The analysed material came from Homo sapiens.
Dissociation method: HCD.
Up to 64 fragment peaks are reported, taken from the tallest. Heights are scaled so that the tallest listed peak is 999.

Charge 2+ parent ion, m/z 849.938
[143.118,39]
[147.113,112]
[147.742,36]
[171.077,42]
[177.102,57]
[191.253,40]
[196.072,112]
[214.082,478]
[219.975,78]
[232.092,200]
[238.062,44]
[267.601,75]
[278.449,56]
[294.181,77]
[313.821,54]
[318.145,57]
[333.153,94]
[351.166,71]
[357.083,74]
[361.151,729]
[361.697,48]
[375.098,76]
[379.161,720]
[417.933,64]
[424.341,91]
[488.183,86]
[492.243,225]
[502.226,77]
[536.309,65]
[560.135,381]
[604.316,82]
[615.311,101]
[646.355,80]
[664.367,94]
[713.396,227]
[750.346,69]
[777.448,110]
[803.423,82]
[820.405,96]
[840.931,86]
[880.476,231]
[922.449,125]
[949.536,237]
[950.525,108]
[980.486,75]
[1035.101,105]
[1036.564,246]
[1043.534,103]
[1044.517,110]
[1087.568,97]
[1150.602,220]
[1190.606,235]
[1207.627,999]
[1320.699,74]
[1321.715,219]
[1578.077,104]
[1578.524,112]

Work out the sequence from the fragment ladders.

Precursor m/z 849.938 at 2+ works out to 1697.861 Da neutral mass.

y ladder from the C-terminus, baseline water + proton = 19.018:
y1 147.113: +128.095 = K
y2 294.181: +147.068 = F
y4 536.309: +242.128 = a gap (could be E + L/I, or K + N, in either order)
y5 664.367: +128.058 = Q
y6 777.448: +113.081 = L/I
y8 949.536: +172.088 = a gap (could be A + T, in either order)
y9 1036.564: +87.028 = S
y10 1150.602: +114.038 = N
y11 1207.627: +57.025 = G
y12 1320.699: +113.072 = L/I
MH+ exceeds the last y ion by 378.17, corresponding to an open gap

b ions in order from the N-terminus, measured from a proton (1.007):
b2 232.092: +231.085 = a gap (could be A + C(+57.02), in either order)
b3 379.161: +147.069 = F
b4 492.243: +113.082 = L/I
b? 750.346: +258.103 = possibly E + E

Partial sequence: <gap 231.085>FLGNS<gap 172.088>LQ<gap 242.128>FK. Leu and Ile weigh the same, so both are written L.

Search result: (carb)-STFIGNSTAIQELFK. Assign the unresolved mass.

- (carb)-ST: calculated 231.086, observed 231.085
- TA: calculated 172.085, observed 172.088
- EL: calculated 242.127, observed 242.128
Peptide mass: 1697.862 Da (calculated).

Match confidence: secure
Assigned peaks: 147.113 is y(1), 294.181 is y(2), 536.309 is y(4), 664.367 is y(5), 777.448 is y(6), 949.536 is y(8), 1036.564 is y(9), 1150.602 is y(10), 1207.627 is y(11), 604.316 is y(11)^2, 1320.699 is y(12), 232.092 is b(2), 379.161 is b(3), 492.243 is b(4), 750.346 is b(7), 646.355 is y(5)-18, 1190.606 is y(11)-17, 214.082 is b(2)-18, 361.151 is b(3)-18, 351.166 is a(3), 840.931 is precursor-18^2